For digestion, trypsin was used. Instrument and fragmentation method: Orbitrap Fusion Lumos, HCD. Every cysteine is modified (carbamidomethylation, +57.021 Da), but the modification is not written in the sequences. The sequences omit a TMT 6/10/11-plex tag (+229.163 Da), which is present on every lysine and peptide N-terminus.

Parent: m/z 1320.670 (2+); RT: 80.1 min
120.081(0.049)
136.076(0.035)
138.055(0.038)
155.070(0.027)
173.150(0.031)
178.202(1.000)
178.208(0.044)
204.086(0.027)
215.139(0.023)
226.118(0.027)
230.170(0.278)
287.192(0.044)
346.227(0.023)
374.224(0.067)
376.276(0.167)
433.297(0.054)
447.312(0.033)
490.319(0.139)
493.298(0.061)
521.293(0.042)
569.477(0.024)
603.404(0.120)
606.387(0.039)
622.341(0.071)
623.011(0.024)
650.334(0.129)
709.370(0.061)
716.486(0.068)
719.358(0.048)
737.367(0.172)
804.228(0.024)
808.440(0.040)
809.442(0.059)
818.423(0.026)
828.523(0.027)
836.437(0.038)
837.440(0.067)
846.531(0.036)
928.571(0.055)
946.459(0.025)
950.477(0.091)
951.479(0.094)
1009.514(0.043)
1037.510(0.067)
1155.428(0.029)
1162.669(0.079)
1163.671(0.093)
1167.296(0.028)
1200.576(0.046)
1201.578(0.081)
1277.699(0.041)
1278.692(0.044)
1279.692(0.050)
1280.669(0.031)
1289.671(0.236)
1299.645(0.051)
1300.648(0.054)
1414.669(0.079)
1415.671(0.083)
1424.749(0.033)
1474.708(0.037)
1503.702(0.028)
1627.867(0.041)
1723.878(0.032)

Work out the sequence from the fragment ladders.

Precursor m/z = 1320.670, charge = 2+, neutral mass = 2639.325 Da.

y-ion ladder, read starting at the C-terminus, from H2O plus a proton (19.018):
y1 376.276: +357.258 = K(+229.16)
y2 433.297: +57.021 = G
y3 490.319: +57.022 = G
y4 603.404: +113.085 = L/I
y5 716.486: +113.082 = L/I
From the last y ion up to MH+: 1923.85 = a stretch that the mass alone does not identify

The b ions, taken from the N-terminus, build up from a proton (1.007):
b1 287.192: +286.185 = G with the terminal +229.16
b2 374.224: +87.032 = S
b3 521.293: +147.069 = F
b4 650.334: +129.041 = E
b5 737.367: +87.033 = S
b6 836.437: +99.070 = V
b7 950.477: +114.040 = N
b8 1037.510: +87.033 = S
b9 1200.576: +163.066 = Y
b10 1299.645: +99.069 = V
b11 1414.669: +115.024 = D

From b 1414.669, y 716.486 and the neutral mass: 510.19 = a stretch that the mass alone does not identify

The steps fix GSFESVNSYVD[gap 510.19]LLGGK, where a mass stands for residues that they leave open. I and L are not distinguished.

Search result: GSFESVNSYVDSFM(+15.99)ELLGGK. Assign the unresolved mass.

SFM(+15.99)E accounts for the 510.19 gap (calc. 510.178).
The whole peptide comes to 2639.319 Da, against 2639.325 measured.

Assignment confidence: high
Fragment ions: 120.081 (F immonium), 136.076 (Y immonium), 230.170 (whole tag), 287.192 (b1), 346.227 (a2), 374.224 (b2), 376.276 (y1), 433.297 (y2), 490.319 (y3), 493.298 (a3), 521.293 (b3), 603.404 (y4), 622.341 (a4), 650.334 (b4), 709.370 (a5), 716.486 (y5), 719.358 (b5-18), 737.367 (b5), 808.440 (a6), 818.423 (b6-18), 836.437 (b6), 928.571 (y7-64), 950.477 (b7), 951.479 (b7 isotope), 1009.514 (a8), 1037.510 (b8), 1162.669 (y9-64), 1163.671 (y9-64 isotope), 1200.576 (b9), 1277.699 (y10-64), 1278.692 (y10-64 isotope), 1279.692 (y10-64 2nd isotope), 1299.645 (b10), 1300.648 (b10 isotope), 1414.669 (b11), 1415.671 (b11 isotope)